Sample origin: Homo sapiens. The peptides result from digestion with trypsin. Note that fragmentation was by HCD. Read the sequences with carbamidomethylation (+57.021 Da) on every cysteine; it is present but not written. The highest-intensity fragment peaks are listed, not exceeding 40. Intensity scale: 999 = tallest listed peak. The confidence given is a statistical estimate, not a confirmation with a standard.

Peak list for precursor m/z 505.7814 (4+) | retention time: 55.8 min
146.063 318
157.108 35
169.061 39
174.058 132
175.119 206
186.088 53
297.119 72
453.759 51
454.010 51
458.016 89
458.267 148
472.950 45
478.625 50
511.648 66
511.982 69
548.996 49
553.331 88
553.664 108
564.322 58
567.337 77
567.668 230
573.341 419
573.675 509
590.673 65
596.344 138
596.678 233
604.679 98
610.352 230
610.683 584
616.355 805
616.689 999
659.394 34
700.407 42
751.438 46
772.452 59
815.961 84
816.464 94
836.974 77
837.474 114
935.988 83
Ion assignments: y1 +R (175.119) | y11(3+) (478.625) | y12(3+) +V (511.648) | y14(3+) +GQ (573.341) | y15(3+) +E (616.355) | b1 +[+42.0106]-M (174.058) | y1-H2O (157.108) | a1 (146.063) | y12(3+) M+1 (511.982) | y14(3+) M+1 (573.675) | y15(3+) M+1 (616.689)
Best match: [+42.0106]-MEGQVVGRVFRLFQRR
Confidence: 90%
Modifications: acetylation on the N-terminus | Elemental formula: C89H146N30O22S | Calculated mass: 2019.0949 Da | Mass error: +0.8 ppm | Intensity explained: 54% | Bonds covered: 5 of 15